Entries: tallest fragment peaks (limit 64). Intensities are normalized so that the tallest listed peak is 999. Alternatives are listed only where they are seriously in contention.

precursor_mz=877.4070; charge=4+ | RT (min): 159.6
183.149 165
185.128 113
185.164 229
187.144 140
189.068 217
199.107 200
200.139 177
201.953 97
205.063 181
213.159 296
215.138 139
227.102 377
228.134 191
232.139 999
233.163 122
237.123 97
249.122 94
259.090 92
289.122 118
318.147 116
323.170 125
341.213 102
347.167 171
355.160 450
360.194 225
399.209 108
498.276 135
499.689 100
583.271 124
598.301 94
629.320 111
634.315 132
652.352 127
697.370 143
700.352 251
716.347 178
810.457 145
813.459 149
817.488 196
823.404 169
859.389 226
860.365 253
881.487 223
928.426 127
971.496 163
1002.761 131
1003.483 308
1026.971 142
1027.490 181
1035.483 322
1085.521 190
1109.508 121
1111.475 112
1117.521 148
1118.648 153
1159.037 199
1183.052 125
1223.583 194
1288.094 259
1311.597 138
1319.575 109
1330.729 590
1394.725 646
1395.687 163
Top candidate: GM[Oxidation]LNPEQVEEFYPELRDPDMESAIAMVHSR (prob. 85%)
Theoretical neutral mass: 3505.5952 Da
Matched intensity: 11%
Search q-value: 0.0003
Taxon: Chlorobaculum tepidum
Neutral mass: 3505.599 Da
Residues the ladder does not order: G1-M2, N4-V8, E9-Y12, P13-E21, S22-I24, H28-R30
Identified fragments: 399.209 = y3 +HSR; 498.276 = y4 +V; 629.320 = y5 +M; 700.352 = y6 +A; 971.496 = y9 +SAI; 1027.490 = y18++; 1311.597 = y22++; 205.063 = b2 +GM[Oxidation]; 318.147 = b3 +L

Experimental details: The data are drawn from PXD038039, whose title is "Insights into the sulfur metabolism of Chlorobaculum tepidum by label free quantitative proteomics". Sampled organism(s): Chlorobaculum tepidum TLS. Sample conditions: material: whole cell lysate; time: 20 hours post incubation. Digestion: trypsin. For these spectra the fragmentation method was HCD.